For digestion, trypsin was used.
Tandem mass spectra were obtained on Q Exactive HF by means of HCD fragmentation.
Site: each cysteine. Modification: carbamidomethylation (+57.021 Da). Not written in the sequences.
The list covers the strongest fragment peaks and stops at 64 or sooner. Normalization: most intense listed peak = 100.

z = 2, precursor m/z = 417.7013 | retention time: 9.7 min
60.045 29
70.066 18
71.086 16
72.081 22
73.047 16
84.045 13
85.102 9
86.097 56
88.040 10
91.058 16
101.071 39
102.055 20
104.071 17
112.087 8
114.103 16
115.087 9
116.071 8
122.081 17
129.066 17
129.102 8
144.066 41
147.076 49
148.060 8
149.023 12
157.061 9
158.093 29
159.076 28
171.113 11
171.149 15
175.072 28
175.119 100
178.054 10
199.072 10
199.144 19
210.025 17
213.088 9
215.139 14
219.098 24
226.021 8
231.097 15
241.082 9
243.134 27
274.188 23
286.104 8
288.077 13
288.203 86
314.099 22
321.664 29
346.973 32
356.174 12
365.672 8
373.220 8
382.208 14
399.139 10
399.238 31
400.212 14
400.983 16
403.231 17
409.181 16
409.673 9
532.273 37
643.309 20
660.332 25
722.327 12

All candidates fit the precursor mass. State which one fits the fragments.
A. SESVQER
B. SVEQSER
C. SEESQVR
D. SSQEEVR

Select D (SSQEEVR). Matches (b and y ions) = 1 for A, 1 for B, 2 for C and 6 for D.

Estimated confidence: confident
Fragment annotation: 175.119 y1; 147.076 a2; 101.071 imm Q; 532.273 y4; 158.093 y1-NH3; 321.664 y5-H2O^2+; 60.045 a1; 175.072 b2; 660.332 y5; 274.188 y2; 72.081 imm V; 643.309 y5-NH3; 102.055 imm E; 403.231 y3; 84.045 imm E-H2O; 157.061 b2-H2O; 365.672 y6-NH3^2+; 112.087 imm R-NH3; 286.104 b3-NH3